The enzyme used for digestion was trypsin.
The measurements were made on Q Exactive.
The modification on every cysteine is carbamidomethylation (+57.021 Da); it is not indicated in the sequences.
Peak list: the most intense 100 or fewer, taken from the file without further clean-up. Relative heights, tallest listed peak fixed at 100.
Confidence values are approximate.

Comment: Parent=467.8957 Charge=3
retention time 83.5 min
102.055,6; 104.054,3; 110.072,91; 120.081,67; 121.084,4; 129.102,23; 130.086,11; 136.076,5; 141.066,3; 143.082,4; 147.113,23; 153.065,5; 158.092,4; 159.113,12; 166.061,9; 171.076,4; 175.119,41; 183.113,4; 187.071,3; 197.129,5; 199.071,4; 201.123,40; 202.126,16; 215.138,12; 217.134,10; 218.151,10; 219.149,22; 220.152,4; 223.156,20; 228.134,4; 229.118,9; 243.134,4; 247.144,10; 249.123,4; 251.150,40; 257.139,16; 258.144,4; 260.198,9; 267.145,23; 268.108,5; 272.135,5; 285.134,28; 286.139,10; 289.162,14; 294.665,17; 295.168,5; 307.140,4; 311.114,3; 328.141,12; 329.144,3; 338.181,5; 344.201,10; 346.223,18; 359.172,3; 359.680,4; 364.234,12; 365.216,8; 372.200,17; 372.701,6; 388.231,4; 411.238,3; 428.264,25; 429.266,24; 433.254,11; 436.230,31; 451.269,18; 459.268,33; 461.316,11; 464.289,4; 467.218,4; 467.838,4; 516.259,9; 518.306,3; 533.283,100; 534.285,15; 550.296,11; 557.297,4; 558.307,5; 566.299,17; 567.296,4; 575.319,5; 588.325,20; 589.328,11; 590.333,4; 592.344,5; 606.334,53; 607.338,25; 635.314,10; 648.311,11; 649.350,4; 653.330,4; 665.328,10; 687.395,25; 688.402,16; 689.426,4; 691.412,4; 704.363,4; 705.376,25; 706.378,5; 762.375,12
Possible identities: {"HLLSDSTDPFNR": "almost certain, 99%"}
Modified residues: none
Formula: C60H92N18O21
Calculated mass: 1400.6684 Da
Error: -2.3 ppm
Matched intensity: 45%
Backbone bonds with an ion: 10 of 11
Precursor neutral mass: 1400.665 Da
Residues the ladder does not order: H1-L2
Peaks accounted for: y4 at 533.28; immonium H at 110.07; immonium F at 120.08; y1 at 175.12; b2 at 251.15; int. LS at 201.12; y3 at 436.23; y4^2 at 267.15; a2 at 223.16; b3-H2O at 346.22; b4 at 451.27; b5 at 566.30; y4 iso1 at 534.29; y2 at 289.16; b3 at 364.23; b4-H2O at 433.25; y5 at 648.31; b6-H2O at 635.31; b4-H2O^2 at 217.13; y4-NH3 at 516.26; y2-NH3 at 272.14; y1-NH3 at 158.09; b6 at 653.33; immonium F iso1 at 121.08; int. LS-H2O at 183.11; int. PFN at 359.17